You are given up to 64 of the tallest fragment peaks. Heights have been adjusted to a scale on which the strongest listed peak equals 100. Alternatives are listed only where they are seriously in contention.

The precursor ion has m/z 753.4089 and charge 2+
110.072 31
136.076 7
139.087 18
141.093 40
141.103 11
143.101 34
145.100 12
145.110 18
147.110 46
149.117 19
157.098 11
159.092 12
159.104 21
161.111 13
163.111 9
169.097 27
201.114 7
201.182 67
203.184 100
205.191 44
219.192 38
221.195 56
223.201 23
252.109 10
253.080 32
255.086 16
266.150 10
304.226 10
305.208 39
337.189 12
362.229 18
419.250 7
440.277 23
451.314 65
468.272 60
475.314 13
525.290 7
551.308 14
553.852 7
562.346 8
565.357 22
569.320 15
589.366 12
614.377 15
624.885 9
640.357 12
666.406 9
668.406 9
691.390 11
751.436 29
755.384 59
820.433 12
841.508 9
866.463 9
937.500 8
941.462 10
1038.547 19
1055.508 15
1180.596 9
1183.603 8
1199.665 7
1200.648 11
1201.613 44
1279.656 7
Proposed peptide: [+304.2054]-YTADWNK[+304.2054]
Conf.: near certain
Other candidates: none in contention
Elemental formula: C55[13C]14H104N16[15N]2O19; Precursor error: -6.8 ppm; Matched intensity: 27%; Bonds covered: 6 of 6; Neutral mass: 1504.803 Da; Peptide ends: one end was not made by the enzyme
Labelled peaks:
* 451.314 = y1
* 565.357 = y2
* 751.436 = y3
* 866.463 = y4
* 937.500 = y5
* 1038.547 = y6
* 468.272 = b1
* 569.320 = b2
* 640.357 = b3
* 755.384 = b4
* 941.462 = b5
* 1055.508 = b6
* 551.308 = b2-H2O
* 440.277 = a1
* 136.076 = Y immonium
* 159.092 = W immonium

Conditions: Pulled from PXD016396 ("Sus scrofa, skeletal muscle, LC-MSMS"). Sample origin: Sus scrofa domesticus. The sample: run type: fraction series; strain: Duroc x Landrace x Large White crossbred; material: longissimus dorsi skeletal muscle; multiplexed diets: control (1.31% lysine), lysine deficiency (0.83% lysine), lysine rescue, pooled reference; fraction: 12. The proteins underwent trypsin digestion. Instrument: Orbitrap Fusion, HCD.